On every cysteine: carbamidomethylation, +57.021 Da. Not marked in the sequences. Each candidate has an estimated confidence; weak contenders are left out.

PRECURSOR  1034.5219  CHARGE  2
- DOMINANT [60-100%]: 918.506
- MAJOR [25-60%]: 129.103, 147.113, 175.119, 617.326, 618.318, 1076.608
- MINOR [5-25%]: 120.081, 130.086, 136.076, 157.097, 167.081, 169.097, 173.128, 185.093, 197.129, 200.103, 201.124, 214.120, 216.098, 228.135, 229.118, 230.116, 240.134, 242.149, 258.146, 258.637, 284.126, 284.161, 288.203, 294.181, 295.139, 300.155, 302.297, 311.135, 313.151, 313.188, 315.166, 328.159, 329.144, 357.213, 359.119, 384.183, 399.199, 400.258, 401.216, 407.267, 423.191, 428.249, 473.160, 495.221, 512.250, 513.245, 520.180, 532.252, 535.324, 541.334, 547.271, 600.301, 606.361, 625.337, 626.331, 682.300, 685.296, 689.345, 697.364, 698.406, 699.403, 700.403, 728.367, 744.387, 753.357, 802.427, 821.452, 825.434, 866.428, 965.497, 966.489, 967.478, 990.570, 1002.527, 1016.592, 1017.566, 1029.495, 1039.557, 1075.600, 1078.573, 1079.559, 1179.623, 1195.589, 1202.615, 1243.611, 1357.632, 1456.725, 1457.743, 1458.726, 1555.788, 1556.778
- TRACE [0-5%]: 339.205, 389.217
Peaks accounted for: y(1) at 147.113; y(3) at 423.191; y(6) at 682.300; y(7) at 753.357; y(8) at 866.428; y(9) at 1029.495; y(11) at 1243.611; b(3) at 357.213; b(6) at 697.364; b(7) at 825.434; b(9) at 1039.557; b(10) at 1202.615; y(1)-H2O at 129.103; y(1)-NH3 at 130.086; y(2)-H2O at 258.146; y(5)-CH4SO at 547.271; y(7)-CH4SO at 689.345; y(8)-CH4SO at 802.427; y(9)-CH4SO at 965.497; y(10)-CH4SO at 1078.573; y(11)-CH4SO at 1179.623; b(3)-H2O at 339.205; precursor-CH4SO^2 at 1002.527; Y immonium at 136.076
Shortlist:
1. KIDGPWQTIYLAASTM(+15.99)EK | 90%
Calculated monoisotopic mass: 2067.0347 Da
Precursor error: -2.6 ppm
Explained intensity: 26%
Source protein: Probasin (Pbsn, O08976)
Protein positions: 25-42

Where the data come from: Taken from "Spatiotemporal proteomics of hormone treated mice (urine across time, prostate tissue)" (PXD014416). In terms of species, the sample is from Mus musculus. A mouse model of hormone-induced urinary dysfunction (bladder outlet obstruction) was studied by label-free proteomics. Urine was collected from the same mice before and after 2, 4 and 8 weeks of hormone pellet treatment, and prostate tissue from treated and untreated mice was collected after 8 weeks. Recorded for this sample: material: prostate; treatment: untreated; time: 8 weeks. The proteins had been digested by trypsin. Instrument and fragmentation method: Q Exactive, HCD.